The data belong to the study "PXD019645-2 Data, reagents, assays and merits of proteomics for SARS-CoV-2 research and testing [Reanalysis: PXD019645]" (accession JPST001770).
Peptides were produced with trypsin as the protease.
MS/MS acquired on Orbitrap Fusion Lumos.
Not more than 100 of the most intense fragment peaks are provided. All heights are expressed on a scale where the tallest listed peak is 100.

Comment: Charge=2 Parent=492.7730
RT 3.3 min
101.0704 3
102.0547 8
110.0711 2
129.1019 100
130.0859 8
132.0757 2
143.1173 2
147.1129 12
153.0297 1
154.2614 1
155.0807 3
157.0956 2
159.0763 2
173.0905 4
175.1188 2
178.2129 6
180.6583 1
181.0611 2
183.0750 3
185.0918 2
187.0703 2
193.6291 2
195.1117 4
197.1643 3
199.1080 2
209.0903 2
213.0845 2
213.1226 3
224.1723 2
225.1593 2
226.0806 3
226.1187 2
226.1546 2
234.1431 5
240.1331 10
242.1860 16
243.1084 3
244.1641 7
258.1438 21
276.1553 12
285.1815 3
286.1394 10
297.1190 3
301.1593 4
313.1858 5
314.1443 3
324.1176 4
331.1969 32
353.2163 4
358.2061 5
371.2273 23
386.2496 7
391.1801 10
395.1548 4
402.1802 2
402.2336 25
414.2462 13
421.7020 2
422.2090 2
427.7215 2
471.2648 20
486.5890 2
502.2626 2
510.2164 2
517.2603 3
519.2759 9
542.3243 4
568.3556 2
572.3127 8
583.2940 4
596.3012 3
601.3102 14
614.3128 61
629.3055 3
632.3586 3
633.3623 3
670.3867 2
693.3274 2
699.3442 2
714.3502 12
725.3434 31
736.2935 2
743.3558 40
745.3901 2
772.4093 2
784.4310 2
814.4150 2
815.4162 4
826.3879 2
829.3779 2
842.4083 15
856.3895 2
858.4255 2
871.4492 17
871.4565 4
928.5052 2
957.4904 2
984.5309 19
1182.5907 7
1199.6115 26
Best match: LKEPDAPSK (confident, 99%)
Modified residues: none
Elemental formula: C43H73N11O15
Theoretical neutral mass: 983.5288 Da
Explained intensity: 53%
Cleavages seen: 8 of 8
Neutral mass: 983.531 Da
Order taken from the database: none
Peak assignments: 147.1129 y1; 234.1431 y2; 331.1969 y3; 402.2336 y4; 517.2603 y5; 614.3128 y6; 743.3558 y7; 871.4492 y8; 242.1860 b2; 371.2273 b3; 129.1019 y1-H2O; 130.0859 y1-NH3; 313.1858 y3-H2O; 596.3012 y6-H2O; 725.3434 y7-H2O; 224.1723 b2-H2O; 225.1593 b2-NH3; 353.2163 b3-H2O; 984.5309 precursor; 102.0547 imm E